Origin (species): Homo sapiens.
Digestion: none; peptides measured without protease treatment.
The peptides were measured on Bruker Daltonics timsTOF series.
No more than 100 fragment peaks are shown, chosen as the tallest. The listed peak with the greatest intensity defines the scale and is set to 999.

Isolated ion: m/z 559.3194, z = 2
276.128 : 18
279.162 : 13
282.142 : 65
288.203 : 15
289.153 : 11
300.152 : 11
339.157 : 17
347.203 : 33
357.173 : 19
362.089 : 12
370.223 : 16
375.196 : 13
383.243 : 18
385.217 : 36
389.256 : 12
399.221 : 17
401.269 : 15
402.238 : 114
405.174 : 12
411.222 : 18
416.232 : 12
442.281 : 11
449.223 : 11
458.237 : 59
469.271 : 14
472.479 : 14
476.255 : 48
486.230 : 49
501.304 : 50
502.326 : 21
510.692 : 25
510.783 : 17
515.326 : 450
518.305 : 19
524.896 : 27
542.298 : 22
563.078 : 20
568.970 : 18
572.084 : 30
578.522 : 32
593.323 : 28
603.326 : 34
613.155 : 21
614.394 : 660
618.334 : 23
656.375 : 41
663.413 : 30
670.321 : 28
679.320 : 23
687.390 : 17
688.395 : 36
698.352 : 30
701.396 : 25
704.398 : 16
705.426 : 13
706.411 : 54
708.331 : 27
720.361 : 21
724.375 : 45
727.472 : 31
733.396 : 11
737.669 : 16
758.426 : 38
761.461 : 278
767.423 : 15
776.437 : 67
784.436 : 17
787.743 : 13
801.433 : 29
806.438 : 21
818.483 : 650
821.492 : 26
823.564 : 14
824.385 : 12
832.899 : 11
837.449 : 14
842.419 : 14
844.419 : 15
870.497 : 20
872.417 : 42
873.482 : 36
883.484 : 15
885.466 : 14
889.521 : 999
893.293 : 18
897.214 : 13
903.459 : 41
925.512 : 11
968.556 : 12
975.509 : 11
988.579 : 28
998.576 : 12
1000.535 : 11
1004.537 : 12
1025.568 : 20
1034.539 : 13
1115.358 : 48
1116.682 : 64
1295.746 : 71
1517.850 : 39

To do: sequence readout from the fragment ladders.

The precursor's neutral mass is 1116.624 Da, given m/z 559.3194 and charge 2+.

y ladder from the C-terminus, baseline water + proton = 19.018:
y2 288.203: +269.185 = a mass that would fit L/I + R
y3 402.238: +114.035 = N
y4 515.326: +113.088 = L/I
y5 614.394: +99.068 = V
y6 761.461: +147.067 = F
y7 818.483: +57.022 = G
y8 889.521: +71.038 = A
y9 988.579: +99.058 = V
Step from the last y ion to MH+: 129.05 = E

From the N-terminus, the b series, with one proton (1.007) as its origin:
b ion 300.152: +299.145 = a mass that would fit L/I + W
b ion 357.173: +57.021 = G

That gives EVAGFVLN[269.185 Da]; these steps do not settle the rest. Leu and Ile weigh the same, so both are written L.

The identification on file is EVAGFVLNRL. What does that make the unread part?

RL accounts for the 269.185 gap (calc. 269.185).
Whole peptide: calculated 1116.629 Da, measured 1116.624.

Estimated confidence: very high
Annotation:
  288.203 y(2)
  402.238 y(3)
  515.326 y(4)
  614.394 y(5)
  761.461 y(6)
  818.483 y(7)
  889.521 y(8)
  988.579 y(9)
  300.152 b(3)
  357.173 b(4)
  385.217 y(3)-NH3
  282.142 b(3)-H2O
  339.157 b(4)-H2O
  486.230 b(5)-H2O
  276.128 internal-AGF
  375.196 internal-VAGF